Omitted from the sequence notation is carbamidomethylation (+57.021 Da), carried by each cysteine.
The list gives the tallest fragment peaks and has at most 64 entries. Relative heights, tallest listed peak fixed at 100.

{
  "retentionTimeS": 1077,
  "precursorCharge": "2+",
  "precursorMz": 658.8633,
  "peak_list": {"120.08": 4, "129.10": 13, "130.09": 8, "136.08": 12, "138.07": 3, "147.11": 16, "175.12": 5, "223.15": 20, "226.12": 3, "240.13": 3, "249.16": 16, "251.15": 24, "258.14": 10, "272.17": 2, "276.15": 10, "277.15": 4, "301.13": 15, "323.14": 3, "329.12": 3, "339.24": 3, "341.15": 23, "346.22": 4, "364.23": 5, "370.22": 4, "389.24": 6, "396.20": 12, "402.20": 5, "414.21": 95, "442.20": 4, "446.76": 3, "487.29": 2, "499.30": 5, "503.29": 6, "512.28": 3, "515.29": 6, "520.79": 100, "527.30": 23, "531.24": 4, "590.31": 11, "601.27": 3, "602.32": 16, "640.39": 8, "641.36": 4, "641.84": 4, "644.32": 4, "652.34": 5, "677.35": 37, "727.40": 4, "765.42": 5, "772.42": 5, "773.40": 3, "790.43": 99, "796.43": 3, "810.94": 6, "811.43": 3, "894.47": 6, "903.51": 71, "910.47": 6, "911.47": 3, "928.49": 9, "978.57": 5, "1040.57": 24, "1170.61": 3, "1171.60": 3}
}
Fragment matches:
520.79	y9 2+
790.43	y7
414.21	b3
903.51	y8
677.35	y6
1040.57	y9
251.15	internal-HI
527.30	b4
223.15	internal-HI-CO
147.11	y1
602.32	y10 2+
249.16	a2
301.13	internal-YH
129.10	y1-H2O
136.08	immonium Y
396.20	b3-H2O
590.31	y5
276.15	y2
258.14	y2-H2O
928.49	b8
640.39	b5
130.09	y1-NH3
910.47	b8-H2O
503.29	y4
389.24	y3
499.30	a4
402.20	internal-ISSN
772.42	y7-H2O
364.23	internal-HII
277.15	b2
773.40	y7-NH3
911.47	b8-NH3
1170.61	b10
796.43	b7-H2O
Peptide candidates:
#1 LYHIISSNLEK (confidence 99%)
Modifications: none | Chemical formula: C60H97N15O18 | Cleavages seen: 10 of 10 | Neutral mass: 1315.712 Da

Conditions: Sample origin: Homo sapiens. Conditions of this sample: run type: fraction series; strain: HEK293; material: cells; fraction: 15. Fragmentation method: HCD.